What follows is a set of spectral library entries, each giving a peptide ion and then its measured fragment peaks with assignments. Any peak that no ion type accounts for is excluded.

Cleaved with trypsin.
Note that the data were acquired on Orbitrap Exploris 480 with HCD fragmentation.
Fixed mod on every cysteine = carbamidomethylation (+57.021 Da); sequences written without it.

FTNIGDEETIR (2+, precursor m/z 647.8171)
{120.08, 39.3} "immonium F"
{175.12, 5.7} "y1"
{187.14, 3.2} "int. TI-CO"
{200.14, 16.0} "int. NI-CO"
{215.14, 2.6} "int. TI"
{216.10, 7.0} "int. TN"
{221.13, 19.2} "a2"
{228.13, 4.1} "int. NI"
{231.11, 8.2} "b2-H2O"
{249.12, 12.3} "b2"
{345.16, 18.4} "b3-H2O"
{363.17, 18.9} "b3"
{389.25, 3.9} "y3"
{448.26, 7.0} "a4"
{476.25, 2.1} "b4"
{518.30, 4.7} "y4"
{630.31, 2.0} "y5-NH3"
{639.31, 2.5} "precursor-NH3^2"
{762.36, 11.6} "y6"
{801.38, 2.0} "y7-H2O"
{819.38, 100.0} "y7"
{932.47, 24.1} "y8"
{1029.49, 5.7} "y9-NH3"
{1046.51, 33.2} "y9"
{1130.53, 2.1} "y10-NH3"
{1147.56, 6.2} "y10"
Confidence: 99%

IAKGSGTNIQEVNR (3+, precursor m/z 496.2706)
{101.07, 18.4} "immonium Q"
{102.06, 24.0} "immonium E"
{157.13, 53.5} "a2"
{175.12, 19.3} "y1"
{185.13, 61.2} "b2"
{289.16, 16.7} "y2"
{314.16, 16.0} "y5-H2O^2"
{365.20, 11.5} "b8^2"
{388.23, 28.4} "y3"
{517.27, 78.5} "y4"
{628.31, 33.5} "y5-NH3"
{645.33, 100.0} "y5"
{729.39, 66.1} "b8"
{758.42, 12.5} "y6"
Confidence: 99%

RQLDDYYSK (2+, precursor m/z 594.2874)
{129.10, 100.0} "y1-H2O"
{130.09, 30.6} "y1-NH3"
{136.08, 64.6} "immonium Y"
{147.11, 55.1} "y1"
{216.13, 10.5} "y2-H2O"
{234.14, 36.9} "y2"
{397.21, 8.8} "y3"
{513.28, 10.0} "b4"
{560.27, 12.1} "y4"
{585.28, 17.6} "precursor-H2O^2"
{610.30, 8.6} "b5-H2O"
{628.31, 38.3} "b5"
{791.37, 37.6} "b6"
{926.44, 17.7} "a7"
{954.43, 32.5} "b7"
{1041.47, 17.4} "b8"
Confidence: 99%